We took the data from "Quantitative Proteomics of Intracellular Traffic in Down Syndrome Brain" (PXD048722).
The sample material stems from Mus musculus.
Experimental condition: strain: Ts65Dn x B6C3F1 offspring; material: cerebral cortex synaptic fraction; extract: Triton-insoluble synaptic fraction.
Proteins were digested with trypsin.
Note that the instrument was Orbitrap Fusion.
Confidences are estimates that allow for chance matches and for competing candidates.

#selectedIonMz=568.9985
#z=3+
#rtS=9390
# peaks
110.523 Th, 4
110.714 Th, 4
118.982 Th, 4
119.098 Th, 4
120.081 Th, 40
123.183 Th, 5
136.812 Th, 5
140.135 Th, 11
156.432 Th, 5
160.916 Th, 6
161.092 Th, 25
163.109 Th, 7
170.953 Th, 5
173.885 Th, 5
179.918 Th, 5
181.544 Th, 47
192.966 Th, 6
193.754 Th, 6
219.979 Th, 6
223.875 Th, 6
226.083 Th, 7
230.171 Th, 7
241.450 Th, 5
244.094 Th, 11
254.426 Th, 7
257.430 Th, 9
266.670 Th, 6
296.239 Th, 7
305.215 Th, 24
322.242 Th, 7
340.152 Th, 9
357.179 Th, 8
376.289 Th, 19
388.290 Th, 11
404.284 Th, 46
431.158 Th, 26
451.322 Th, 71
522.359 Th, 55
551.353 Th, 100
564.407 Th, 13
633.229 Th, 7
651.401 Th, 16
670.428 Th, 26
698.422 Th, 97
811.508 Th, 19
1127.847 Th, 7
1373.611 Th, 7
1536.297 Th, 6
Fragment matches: y1 at 451.322, y2 at 522.359, y3 at 651.401, b1 at 404.284, b2 at 551.353, b3 at 698.422, b4 at 811.508, a1 at 376.289, a3 at 670.428, internal-NE-H2O at 226.083, internal-NE at 244.094, internal-INE at 357.179, imm. F at 120.081, whole tag at 305.215
Peptide candidates: {"(+304.21)-VFFINEEAK(+304.21)": "99%"}
Modified residues: a TMTpro tag on the N-terminus and a TMTpro tag on K9
Calculated monoisotopic mass: 1703.9744 Da
Precursor mass error: -0.4 ppm
Share of listed intensity explained: 64%
Backbone bonds with an ion: 7 of 8
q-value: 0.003
Source protein: Pleckstrin homology domain containing, family A member 5 (Plekha5, E9Q6H8)
Species: Mus musculus
Observed mass: 1703.974 Da
Residues the ladder does not order: N5-E6